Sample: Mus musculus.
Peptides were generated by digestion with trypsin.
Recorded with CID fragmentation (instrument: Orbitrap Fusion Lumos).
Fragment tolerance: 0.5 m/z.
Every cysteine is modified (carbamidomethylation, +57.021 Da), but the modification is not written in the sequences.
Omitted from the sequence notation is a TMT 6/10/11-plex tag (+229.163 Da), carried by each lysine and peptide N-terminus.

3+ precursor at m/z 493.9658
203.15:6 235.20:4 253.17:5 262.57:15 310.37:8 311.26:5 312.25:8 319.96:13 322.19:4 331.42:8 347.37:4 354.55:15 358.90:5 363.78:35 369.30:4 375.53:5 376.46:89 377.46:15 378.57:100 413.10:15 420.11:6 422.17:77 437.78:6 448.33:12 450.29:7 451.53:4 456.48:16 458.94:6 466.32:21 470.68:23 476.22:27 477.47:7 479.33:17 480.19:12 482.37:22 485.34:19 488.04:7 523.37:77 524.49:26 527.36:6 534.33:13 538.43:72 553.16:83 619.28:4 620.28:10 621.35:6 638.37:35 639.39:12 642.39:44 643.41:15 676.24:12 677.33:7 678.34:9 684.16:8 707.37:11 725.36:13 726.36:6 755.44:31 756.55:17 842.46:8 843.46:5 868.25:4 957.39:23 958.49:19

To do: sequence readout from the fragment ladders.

The precursor appears at m/z 493.9658 with charge 3+; its neutral mass is 1478.876 Da.

From a start of water plus a proton (19.018), the y ions read from the C-terminal end:
y1 376.46: +357.44 = K(+229.16)
y2 523.37: +146.91 = F
y3 638.37: +115.00 = D
y4 725.36: +86.99 = S
Delta mass, final y ion to intact peptide (MH+): 754.52 = a stretch that the mass alone does not identify

b ladder (N-terminus first), start = proton (1.007):
b2 456.48: +455.47 = maybe E + P, or L/I + L/I, after taking off the terminal +229.16; order not shown
b3 527.36: +70.88 = A
b4 642.39: +115.03 = D
b5 755.44: +113.05 = L/I
b6 842.46: +87.02 = S
From the last b ion to the whole peptide (MH+, less water): 619.41 = a stretch that the mass alone does not identify

Together the steps give {455.47}ADLSDFK, with each open stretch written as its mass. Any L could be I.

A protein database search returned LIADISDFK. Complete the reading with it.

The gap of 455.47 is (+229.16)-LI, calculated 455.331.
Peptide mass: 1478.875 Da (calculated).

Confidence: 0.99
Annotated peaks: 378.57 = b5(2+); 376.46 = y1; 553.16 = b8(2+); 422.17 = b6(2+); 523.37 = y2; 642.39 = b4; 638.37 = y3; 755.44 = b5; 524.49 = y2 13C; 756.55 = b5 13C; 479.33 = b7(2+); 456.48 = b2; 377.46 = y1 13C; 643.41 = b4 13C; 725.36 = y4; 639.39 = y3 13C; 707.37 = y4-H2O; 620.28 = y3-H2O; 842.46 = b6; 477.47 = y6(2+); 726.36 = y4 13C; 527.36 = b3; 843.46 = b6 13C; 369.30 = b5-H2O(2+)